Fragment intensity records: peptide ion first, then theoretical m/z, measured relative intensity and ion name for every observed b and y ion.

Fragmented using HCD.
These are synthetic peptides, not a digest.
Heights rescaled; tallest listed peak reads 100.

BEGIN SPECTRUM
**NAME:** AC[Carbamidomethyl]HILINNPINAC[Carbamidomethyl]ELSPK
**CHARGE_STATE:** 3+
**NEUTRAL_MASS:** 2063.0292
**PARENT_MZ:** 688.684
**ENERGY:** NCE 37
mass|intensity|assignment
147.113|46|y1
232.075|12|b2
244.166|71|y2
331.198|43|y3
369.134|64|b3
444.282|21|y4
482.218|71|b4
595.302|73|b5
708.386|40|b6
804.392|22|y7
822.429|29|b7
918.435|100|y8
936.472|51|b8
1031.519|13|y9
1128.572|18|y10
END SPECTRUM

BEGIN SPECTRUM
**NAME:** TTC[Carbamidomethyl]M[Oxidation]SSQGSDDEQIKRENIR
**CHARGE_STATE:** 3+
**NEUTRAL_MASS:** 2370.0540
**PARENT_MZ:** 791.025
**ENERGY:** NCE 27
mass|intensity|assignment
203.103|15|b2
363.133|4|b3
402.246|2|y3
510.169|3|b4
593.339|16|y9^2
650.852|17|y10^2
708.365|6|y11^2
751.882|11|y12^2
780.392|66|y13^2
844.422|26|y14^2
887.938|59|y15^2
931.454|100|y16^2
1004.971|54|y17^2
1084.987|43|y18^2
END SPECTRUM

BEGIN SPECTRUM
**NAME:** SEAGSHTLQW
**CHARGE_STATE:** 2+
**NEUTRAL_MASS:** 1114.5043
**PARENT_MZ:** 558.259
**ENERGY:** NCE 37
mass|intensity|assignment
205.097|60|y1
217.082|100|b2
288.119|6|b3
333.156|6|y2
335.643|2|b7^2
569.231|17|b6
670.279|35|b7
684.346|4|y5
783.363|21|b8
828.400|5|y7
899.437|13|y8
911.422|14|b9
END SPECTRUM

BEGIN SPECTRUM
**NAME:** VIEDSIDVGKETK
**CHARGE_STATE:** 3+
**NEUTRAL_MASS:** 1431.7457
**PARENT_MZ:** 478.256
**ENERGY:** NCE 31
mass|intensity|assignment
147.113|27|y1
213.160|50|b2
248.160|28|y2
331.198|7|y6^2
377.203|9|y3
388.711|5|y7^2
445.253|11|y8^2
488.769|24|y9^2
546.283|38|y10^2
562.320|40|y5
610.804|100|y11^2
661.388|35|y6
667.346|42|y12^2
776.415|61|y7
889.499|12|y8
976.531|17|y9
1091.558|12|y10
END SPECTRUM

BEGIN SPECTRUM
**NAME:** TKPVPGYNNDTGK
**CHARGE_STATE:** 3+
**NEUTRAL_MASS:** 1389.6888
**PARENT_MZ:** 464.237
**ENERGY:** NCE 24
mass|intensity|assignment
147.113|4|y1
204.134|8|y2
213.639|1|b4^2
230.150|26|b2
262.166|6|b5^2
267.630|1|y5^2
290.676|4|b6^2
305.182|17|y3
324.651|8|y6^2
327.203|3|b3
372.208|6|b7^2
406.183|13|y7^2
420.209|13|y4
426.271|31|b4
429.229|2|b8^2
483.220|100|y9^2
532.754|2|y10^2
534.252|32|y5
543.764|1|b10^2
580.345|49|b6
581.280|10|y11^2
645.328|5|y12^2
648.295|79|y6
743.409|11|b7
811.358|14|y7
857.452|3|b8
868.380|25|y8
965.432|24|y9
END SPECTRUM

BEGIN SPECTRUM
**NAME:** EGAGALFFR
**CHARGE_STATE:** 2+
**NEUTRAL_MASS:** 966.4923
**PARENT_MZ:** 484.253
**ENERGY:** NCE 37
mass|intensity|assignment
175.119|52|y1
187.071|22|b2
258.108|2|b3
291.674|2|y4^2
315.130|1|b4
322.187|40|y2
386.167|1|b5
469.256|100|y3
582.340|94|y4
653.377|33|y5
710.398|73|y6
781.436|20|y7
838.457|15|y8
END SPECTRUM

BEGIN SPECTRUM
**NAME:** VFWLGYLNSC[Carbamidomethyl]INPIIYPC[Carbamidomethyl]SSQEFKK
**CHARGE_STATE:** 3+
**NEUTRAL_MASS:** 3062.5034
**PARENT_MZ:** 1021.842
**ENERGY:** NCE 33
mass|intensity|assignment
147.113|9|y1
247.144|32|b2
422.276|5|y3
433.223|38|b3
546.307|7|b4
551.319|5|y4
555.766|21|y9^2
637.298|5|y10^2
679.377|5|y5
766.409|15|y6
853.441|11|y7
1013.472|13|y8
1110.525|100|y9
1273.588|57|y10
1386.672|29|y11
1596.809|26|y13
1710.852|6|y14
END SPECTRUM

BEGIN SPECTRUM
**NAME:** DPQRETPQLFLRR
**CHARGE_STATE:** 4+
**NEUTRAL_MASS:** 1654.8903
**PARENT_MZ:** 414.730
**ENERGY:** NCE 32
mass|intensity|assignment
175.119|34|y1
213.087|3|b2
249.127|2|b4^2
296.190|5|y4^2
310.527|13|y7^3
313.648|4|b5^2
352.732|14|y5^2
416.761|20|y6^2
439.258|17|y10^3
444.304|3|y3
465.288|100|y7^2
481.944|43|y11^3
497.247|5|b4
514.295|30|y12^3
515.811|7|y8^2
580.333|4|y9^2
591.373|3|y4
626.289|3|b5
704.457|3|y5
END SPECTRUM

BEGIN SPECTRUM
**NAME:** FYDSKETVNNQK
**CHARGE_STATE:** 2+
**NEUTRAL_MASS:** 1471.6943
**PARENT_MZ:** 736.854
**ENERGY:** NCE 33
mass|intensity|assignment
147.113|29|y1
275.171|17|y2
311.139|56|b2
389.214|28|y3
426.166|60|b3
480.759|13|y8^2
503.257|62|y4
513.198|18|b4
524.275|47|y9^2
581.789|61|y10^2
599.772|3|b10^2
602.326|29|y5
641.293|14|b5
663.320|52|y11^2
703.373|61|y6
770.336|26|b6
832.416|100|y7
871.383|19|b7
960.511|31|y8
970.452|18|b8
1047.543|48|y9
1084.495|10|b9
1162.570|72|y10
1198.537|9|b10
1325.633|7|y11
1326.596|6|b11
END SPECTRUM